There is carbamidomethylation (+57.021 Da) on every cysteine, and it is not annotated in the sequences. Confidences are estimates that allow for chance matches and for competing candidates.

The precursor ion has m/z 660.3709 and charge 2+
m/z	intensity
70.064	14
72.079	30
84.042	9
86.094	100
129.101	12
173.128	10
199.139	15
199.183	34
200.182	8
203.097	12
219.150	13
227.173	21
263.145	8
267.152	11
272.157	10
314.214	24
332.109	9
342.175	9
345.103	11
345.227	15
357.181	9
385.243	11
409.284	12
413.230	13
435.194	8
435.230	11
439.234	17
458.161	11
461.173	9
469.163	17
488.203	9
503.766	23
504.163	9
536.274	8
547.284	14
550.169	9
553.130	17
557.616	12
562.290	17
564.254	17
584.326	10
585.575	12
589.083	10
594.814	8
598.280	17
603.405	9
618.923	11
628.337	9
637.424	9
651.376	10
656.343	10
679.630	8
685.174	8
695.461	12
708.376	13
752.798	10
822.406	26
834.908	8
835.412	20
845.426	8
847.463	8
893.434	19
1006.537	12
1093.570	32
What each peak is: y3 at 345.23 | y6 at 708.38 | y7 at 822.41 | y8 at 893.43 | y9 at 1006.54 | y9²⁺ at 503.77 | y10 at 1093.57 | y10²⁺ at 547.28 | b2 at 227.17 | b3 at 314.21 | y5-NH3 at 562.29 | y11-H2O²⁺ at 594.81 | b4-H2O at 409.28 | a2 at 199.18 | prec-H2O²⁺ at 651.38 | internal LSLA at 385.24 | imm L/I at 86.09
Rank 1: ILSLANEFSLGR
Match confidence: firm
Runners-up: none found
Modifications: none; Molecular formula: C59H98N16O18; Monoisotopic mass: 1318.7245 Da; Error: +2.1 ppm; Bonds covered: 6 of 11; Observed mass: 1318.727 Da; Order taken from the database: E7-S9, L10-R12

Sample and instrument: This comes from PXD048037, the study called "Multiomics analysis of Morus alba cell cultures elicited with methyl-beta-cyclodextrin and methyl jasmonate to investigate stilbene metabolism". The specimen is from Morus alba. Sample details: material: suspension culture cells; extract: total protein, phenol extraction, tryptic digest; time: 24 h. Enzyme: trypsin. The instrument was 6550 iFunnel Q-TOF LC/MS, and the fragmentation method was CID.